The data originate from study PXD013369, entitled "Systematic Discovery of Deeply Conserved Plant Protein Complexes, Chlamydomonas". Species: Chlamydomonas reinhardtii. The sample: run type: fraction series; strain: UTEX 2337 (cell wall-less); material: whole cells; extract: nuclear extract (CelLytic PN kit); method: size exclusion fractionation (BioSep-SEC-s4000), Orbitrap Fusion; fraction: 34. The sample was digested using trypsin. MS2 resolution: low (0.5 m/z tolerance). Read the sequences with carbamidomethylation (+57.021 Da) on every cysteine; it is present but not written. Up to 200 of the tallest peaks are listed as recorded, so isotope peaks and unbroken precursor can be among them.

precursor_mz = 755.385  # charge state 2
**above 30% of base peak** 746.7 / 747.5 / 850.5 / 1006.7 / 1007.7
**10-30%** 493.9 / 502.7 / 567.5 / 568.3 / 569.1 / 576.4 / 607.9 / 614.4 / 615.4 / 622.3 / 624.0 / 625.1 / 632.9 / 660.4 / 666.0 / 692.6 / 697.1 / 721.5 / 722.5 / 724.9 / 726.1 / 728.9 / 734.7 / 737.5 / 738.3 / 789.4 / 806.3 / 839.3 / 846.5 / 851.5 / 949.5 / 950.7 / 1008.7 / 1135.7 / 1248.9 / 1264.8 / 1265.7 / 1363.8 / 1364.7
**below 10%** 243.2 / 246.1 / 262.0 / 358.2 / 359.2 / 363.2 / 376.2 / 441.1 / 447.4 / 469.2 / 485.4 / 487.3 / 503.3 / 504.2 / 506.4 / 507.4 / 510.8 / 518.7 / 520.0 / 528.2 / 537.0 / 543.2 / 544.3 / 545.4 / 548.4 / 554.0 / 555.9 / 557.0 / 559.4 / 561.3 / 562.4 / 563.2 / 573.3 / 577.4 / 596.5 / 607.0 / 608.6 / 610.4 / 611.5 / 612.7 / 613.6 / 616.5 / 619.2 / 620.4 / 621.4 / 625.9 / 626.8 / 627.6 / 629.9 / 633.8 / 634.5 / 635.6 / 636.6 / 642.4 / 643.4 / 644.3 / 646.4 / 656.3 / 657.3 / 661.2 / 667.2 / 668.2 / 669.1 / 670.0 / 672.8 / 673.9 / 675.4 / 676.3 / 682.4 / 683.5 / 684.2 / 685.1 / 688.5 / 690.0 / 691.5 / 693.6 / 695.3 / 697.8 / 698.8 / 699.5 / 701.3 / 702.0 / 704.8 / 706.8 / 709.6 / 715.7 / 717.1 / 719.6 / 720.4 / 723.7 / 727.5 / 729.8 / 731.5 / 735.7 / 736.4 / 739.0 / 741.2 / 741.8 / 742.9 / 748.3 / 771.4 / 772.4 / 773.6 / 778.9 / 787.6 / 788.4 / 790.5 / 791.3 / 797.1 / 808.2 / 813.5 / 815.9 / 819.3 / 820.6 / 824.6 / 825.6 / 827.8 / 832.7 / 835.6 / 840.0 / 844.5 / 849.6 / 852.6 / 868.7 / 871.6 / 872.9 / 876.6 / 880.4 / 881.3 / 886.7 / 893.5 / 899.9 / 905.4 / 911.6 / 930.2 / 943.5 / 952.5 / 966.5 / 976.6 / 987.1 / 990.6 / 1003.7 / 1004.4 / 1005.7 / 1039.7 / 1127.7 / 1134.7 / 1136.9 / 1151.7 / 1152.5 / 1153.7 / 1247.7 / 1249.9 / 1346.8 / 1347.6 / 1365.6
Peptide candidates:
* CTNKGVESQFLVK (prob. 0.99)
Modified residues: only the fixed ones | Elemental formula: C65H108N18O21S | Explained intensity: 34% | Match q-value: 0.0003 | Taxon: Chlamydomonas reinhardtii | Measured neutral mass: 1508.755 Da | Order not fixed by the main ion series: C1-T2
Fragment matches: y3+ at 359.2, y4+ at 506.4, y5+ at 634.5, y6+ at 721.5, y7+ at 850.5, y8+ at 949.5, y9+ at 1006.7, y10+ at 1134.7, y11++ at 625.1, b3+ at 376.2, b5+ at 561.3, b6+ at 660.4, b7+ at 789.4, b9+ at 1004.4, b10+ at 1151.7, b10++ at 576.4, b11+ at 1264.8, b12+ at 1363.8, b3-H2O+ at 358.2, b4-NH3+ at 487.3, b5-NH3+ at 544.3, b6-H2O+ at 642.4, b6-NH3+ at 643.4, b7-H2O+ at 771.4, b7-NH3+ at 772.4, p-H2O++ at 746.7, b6+ isotope at 661.2, y6+ isotope at 722.5, b7+ isotope at 790.5, y7+ isotope at 851.5, y8+ isotope at 950.7, y9+ isotope at 1007.7, b10+ isotope at 1152.5, b11+ isotope at 1265.7, b12+ isotope at 1364.7